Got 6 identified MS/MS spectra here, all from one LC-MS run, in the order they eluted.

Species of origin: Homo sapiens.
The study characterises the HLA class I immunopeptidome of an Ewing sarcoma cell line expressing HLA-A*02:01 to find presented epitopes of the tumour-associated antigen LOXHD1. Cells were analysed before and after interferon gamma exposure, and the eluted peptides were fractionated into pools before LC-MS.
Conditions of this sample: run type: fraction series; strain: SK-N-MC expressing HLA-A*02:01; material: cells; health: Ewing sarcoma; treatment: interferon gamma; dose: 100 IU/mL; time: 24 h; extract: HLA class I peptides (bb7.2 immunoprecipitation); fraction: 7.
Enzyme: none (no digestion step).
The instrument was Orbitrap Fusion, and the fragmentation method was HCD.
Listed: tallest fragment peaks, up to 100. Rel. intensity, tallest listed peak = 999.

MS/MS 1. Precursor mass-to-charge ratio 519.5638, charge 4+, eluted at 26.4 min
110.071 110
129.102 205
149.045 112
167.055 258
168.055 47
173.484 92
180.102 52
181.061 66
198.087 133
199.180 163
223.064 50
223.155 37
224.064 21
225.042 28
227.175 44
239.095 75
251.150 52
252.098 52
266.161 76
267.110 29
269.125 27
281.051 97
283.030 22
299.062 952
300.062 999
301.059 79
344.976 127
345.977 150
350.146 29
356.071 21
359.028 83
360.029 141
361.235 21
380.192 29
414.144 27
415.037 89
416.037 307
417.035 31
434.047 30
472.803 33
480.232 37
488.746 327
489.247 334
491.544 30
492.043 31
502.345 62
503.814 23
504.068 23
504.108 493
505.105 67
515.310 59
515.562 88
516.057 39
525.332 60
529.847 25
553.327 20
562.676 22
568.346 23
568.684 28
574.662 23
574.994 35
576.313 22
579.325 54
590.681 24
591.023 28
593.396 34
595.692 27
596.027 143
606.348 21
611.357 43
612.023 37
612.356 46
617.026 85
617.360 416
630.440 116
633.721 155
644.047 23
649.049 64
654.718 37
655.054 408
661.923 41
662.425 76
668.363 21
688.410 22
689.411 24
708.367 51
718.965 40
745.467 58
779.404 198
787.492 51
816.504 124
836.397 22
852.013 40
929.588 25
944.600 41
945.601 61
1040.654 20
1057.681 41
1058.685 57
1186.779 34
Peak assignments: 502.345 [y4]; 630.440 [y5 +K]; 745.467 [y6 +D]; 816.504 [y7 +A]; 944.600 [y8 +K]; 472.803 [y8^2+]; 1057.681 [y9 +L]; 593.396 [y10^2+ +K]; 661.923 [y11^2+ +H]; 617.026 [y15^3+]; 654.718 [y16^3+ +L]; 227.175 [b2 +IL]; 129.102 [y1-H2O]; 1040.654 [y9-NH3]; 576.313 [b5-CH4SO]; 199.180 [a2]; 515.310 [precursor-NH3^4+]; 110.071 [H immonium]; 515.562 [precursor-NH3^4+ M+1]
Proposed peptides:
  ILM[Oxidation]EHIHKLKADKARKK (0.90)

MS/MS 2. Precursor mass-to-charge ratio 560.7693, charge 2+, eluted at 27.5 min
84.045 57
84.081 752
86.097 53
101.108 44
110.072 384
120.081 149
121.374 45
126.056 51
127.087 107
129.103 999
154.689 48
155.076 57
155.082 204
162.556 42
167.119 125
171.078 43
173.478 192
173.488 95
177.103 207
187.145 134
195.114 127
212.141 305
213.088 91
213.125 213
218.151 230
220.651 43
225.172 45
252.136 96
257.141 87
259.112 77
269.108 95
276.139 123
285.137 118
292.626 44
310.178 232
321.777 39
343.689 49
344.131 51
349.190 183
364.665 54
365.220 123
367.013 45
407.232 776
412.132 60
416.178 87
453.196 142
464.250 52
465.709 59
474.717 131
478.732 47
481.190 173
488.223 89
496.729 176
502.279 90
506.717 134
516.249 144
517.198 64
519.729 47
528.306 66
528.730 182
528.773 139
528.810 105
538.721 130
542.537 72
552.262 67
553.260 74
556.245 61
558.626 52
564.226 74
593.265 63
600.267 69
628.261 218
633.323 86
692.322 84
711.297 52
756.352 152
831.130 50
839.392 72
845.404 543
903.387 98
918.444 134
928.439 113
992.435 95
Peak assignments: 218.151 [y2 +KA]; 365.220 [y3 +F]; 502.279 [y4 +H]; 633.323 [y5 +M]; 845.404 [y7 +PD]; 992.435 [y8 +M[Oxidation]]; 496.729 [y8^2+]; 276.139 [b2 +KM[Oxidation]]; 488.223 [b4 +PD]; 903.387 [b7 +MHF]; 516.249 [b8^2+ +K]; 928.439 [y8-CH4SO]; 212.141 [b2-CH4SO]; 259.112 [b2-NH3]; 692.322 [b6-CH4SO]; 839.392 [b7-CH4SO]; 101.108 [a1]; 528.773 [precursor-CH4SO^2+]; 552.262 [precursor-NH3^2+]; 344.131 [PDM internal]; 416.178 [MHF internal]; 481.190 [PDMH internal]; 628.261 [PDMHF internal]; 756.352 [PDMHFK internal]; 84.081 [K-NH3 immonium]; 110.072 [H immonium]; 120.081 [F immonium]
Proposed peptides:
  KM[Oxidation]PDMHFKA (0.99)

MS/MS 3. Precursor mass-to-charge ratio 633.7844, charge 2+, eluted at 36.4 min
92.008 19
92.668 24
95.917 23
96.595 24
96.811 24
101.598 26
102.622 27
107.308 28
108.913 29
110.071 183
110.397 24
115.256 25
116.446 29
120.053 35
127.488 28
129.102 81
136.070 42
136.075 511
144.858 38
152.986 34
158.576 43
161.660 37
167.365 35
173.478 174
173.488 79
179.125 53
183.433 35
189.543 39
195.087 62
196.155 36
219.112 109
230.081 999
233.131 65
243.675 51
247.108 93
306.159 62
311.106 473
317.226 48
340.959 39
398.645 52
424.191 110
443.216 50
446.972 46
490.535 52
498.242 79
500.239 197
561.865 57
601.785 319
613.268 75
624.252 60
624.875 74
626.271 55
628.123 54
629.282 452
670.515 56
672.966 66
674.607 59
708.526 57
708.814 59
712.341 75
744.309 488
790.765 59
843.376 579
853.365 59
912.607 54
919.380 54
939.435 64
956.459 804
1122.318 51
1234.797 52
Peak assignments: 306.159 [y2 +RM]; 443.216 [y3 +H]; 500.239 [y4 +G]; 629.282 [y5 +E]; 744.309 [y6 +D]; 843.376 [y7 +V]; 956.459 [y8 +I]; 311.106 [b2 +YM[Oxidation]]; 424.191 [b3 +I]; 939.435 [y8-NH3]; 247.108 [b2-CH4SO]; 601.785 [precursor-CH4SO^2+]; 195.087 [GH internal]; 110.071 [H immonium]; 136.075 [Y immonium]
Proposed peptides:
  YM[Oxidation]IVDEGHRM (0.99)

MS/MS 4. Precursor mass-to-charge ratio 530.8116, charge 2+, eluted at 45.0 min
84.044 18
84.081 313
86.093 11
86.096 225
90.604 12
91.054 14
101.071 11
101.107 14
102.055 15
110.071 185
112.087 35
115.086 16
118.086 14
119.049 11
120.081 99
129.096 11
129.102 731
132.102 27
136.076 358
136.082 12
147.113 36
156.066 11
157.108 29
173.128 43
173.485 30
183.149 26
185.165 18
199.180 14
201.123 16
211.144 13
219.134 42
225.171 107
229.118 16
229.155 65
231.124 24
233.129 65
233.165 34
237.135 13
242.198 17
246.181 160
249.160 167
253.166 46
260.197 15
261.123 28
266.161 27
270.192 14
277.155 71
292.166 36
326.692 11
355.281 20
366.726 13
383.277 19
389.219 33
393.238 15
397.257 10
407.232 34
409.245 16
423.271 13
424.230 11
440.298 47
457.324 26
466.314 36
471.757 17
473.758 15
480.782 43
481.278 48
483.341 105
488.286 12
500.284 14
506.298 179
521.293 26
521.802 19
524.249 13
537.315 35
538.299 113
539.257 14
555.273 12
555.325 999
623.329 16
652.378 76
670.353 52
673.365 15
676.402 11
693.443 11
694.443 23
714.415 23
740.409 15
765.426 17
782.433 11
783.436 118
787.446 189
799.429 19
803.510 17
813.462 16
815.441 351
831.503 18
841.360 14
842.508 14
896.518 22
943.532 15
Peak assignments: 118.086 [y1 +V]; 246.181 [y2 +K]; 409.245 [y3 +Y]; 506.298 [y4 +P]; 270.192 [b2 +RI]; 383.277 [b3 +I]; 440.298 [b4 +G]; 555.325 [b5 +D]; 652.378 [b6 +P]; 326.692 [b6^2+]; 815.441 [b7 +Y]; 943.532 [b8 +K]; 229.155 [y2-NH3]; 488.286 [y4-H2O]; 253.166 [b2-NH3]; 423.271 [b4-NH3]; 537.315 [b5-H2O]; 538.299 [b5-NH3]; 242.198 [a2]; 355.281 [a3]; 787.446 [a7]; 521.802 [precursor-H2O^2+]; 233.129 [PY-CO internal]; 261.123 [PY internal]; 292.166 [YK internal]; 389.219 [PYK internal]; 84.081 [K-NH3 immonium]; 86.096 [L/I immonium]; 101.107 [K immonium]; 112.087 [R-NH3 immonium]; 136.076 [Y immonium]
Proposed peptides:
  RIIGDPYKV (0.99)

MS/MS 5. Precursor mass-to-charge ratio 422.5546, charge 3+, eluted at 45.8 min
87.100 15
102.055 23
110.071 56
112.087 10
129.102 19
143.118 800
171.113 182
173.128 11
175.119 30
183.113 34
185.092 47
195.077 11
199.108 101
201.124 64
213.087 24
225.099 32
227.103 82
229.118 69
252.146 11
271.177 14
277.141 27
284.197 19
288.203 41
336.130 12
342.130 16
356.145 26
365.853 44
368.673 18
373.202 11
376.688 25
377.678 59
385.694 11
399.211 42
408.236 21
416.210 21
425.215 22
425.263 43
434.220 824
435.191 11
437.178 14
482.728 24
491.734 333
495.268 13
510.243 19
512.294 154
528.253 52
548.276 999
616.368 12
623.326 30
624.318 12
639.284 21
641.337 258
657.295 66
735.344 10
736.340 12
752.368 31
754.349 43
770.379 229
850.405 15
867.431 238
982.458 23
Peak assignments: 288.203 [y2 +RL]; 425.263 [y3 +H]; 512.294 [y4 +S]; 641.337 [y5 +E]; 770.379 [y6 +E]; 385.694 [y6^2+]; 867.431 [y7 +P]; 434.220 [y7^2+]; 982.458 [y8 +D]; 491.734 [y8^2+]; 548.276 [y9^2+ +I]; 365.853 [y9^3+]; 171.113 [b2 +GI]; 284.197 [b3 +I]; 271.177 [y2-NH3]; 408.236 [y3-NH3]; 495.268 [y4-NH3]; 623.326 [y5-H2O]; 752.368 [y6-H2O]; 376.688 [y6-H2O^2+]; 850.405 [y7-NH3]; 425.215 [y7-H2O^2+]; 482.728 [y8-H2O^2+]; 143.118 [a2]; 185.092 [DP-CO internal]; 199.108 [PE-CO internal]; 201.124 [ID-CO internal]; 213.087 [DP internal]; 225.099 [SH internal]; 227.103 [PE internal]; 229.118 [ID internal]; 342.130 [DPE internal]; 356.145 [PEE internal]; 510.243 [ESHR internal]; 736.340 [PEESHR internal]; 102.055 [E immonium]; 110.071 [H immonium]; 112.087 [R-NH3 immonium]
Proposed peptides:
  GIIDPEESHRL (0.99)

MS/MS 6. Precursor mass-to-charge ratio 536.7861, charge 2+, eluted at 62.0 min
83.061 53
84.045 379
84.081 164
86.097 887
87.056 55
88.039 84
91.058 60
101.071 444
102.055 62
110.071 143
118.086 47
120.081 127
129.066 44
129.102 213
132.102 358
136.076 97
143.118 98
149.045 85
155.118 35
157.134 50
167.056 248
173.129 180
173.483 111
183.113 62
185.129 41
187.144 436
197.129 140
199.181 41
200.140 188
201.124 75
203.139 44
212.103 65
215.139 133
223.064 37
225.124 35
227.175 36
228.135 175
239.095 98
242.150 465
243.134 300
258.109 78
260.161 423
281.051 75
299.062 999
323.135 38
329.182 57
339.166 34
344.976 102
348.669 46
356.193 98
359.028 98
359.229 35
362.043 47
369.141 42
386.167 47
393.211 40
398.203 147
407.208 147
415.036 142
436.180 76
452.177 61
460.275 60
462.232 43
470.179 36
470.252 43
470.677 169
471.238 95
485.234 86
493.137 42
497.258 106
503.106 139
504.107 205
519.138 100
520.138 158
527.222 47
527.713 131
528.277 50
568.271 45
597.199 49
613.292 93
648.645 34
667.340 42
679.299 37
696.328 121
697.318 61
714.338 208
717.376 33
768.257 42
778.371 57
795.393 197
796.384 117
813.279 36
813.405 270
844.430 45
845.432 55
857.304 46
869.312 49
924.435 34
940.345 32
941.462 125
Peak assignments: 132.102 [y1 +L]; 260.161 [y2 +Q]; 359.229 [y3 +V]; 460.275 [y4 +T]; 717.376 [y6 +EQ]; 845.432 [y7 +Q]; 228.135 [b2 +NL]; 356.193 [b3 +Q]; 485.234 [b4 +E]; 613.292 [b5 +Q]; 714.338 [b6 +T]; 813.405 [b7 +V]; 941.462 [b8 +Q]; 242.150 [y2-H2O]; 243.134 [y2-NH3]; 339.166 [b3-NH3]; 696.328 [b6-H2O]; 697.318 [b6-NH3]; 795.393 [b7-H2O]; 796.384 [b7-NH3]; 924.435 [b8-NH3]; 87.056 [a1]; 200.140 [a2]; 528.277 [precursor-NH3^2+]; 329.182 [QTV internal]; 386.167 [QEQ internal]; 84.045 [E-H2O immonium]; 86.097 [L/I immonium]; 101.071 [Q immonium]; 102.055 [E immonium]
Proposed peptides:
  NLQEQTVQL (0.99)